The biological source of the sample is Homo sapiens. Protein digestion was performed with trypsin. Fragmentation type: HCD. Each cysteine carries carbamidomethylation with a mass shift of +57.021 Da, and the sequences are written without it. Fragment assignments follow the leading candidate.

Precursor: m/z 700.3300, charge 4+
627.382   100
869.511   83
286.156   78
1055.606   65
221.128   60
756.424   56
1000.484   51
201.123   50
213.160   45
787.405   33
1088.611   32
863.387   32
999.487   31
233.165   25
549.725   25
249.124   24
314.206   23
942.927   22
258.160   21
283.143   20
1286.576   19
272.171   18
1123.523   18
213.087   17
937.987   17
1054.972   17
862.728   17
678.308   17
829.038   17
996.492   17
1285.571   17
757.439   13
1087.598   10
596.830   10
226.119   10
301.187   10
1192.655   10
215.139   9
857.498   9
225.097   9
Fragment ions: y5 = 627.382, y6 = 756.424, y7 = 869.511, y8 = 1055.606, y9 = 1192.655, y9^2+ = 596.830, y14^2+ = 942.927, y16^2+ = 1054.972, b2 = 213.160, b3 = 314.206, y2-H2O = 286.156, int(LT) = 215.139, int(TF-CO) = 221.128, int(SH) = 225.097, int(TF) = 249.124
Best match: VLTFLDSHCECNEHWLEPLLER isolated at M+1, likely, 80% or VLTFLDSHCECN(deam)EHWLEPLLER, long shot, 10%
Deamidation and a 13C precursor both add about 1 Da.
Protein: Polypeptide N-acetylgalactosaminyltransferase 2 (GALNT2, Q10471) | Species: Homo sapiens | Neutral mass: 2797.291 Da (M+1 peak)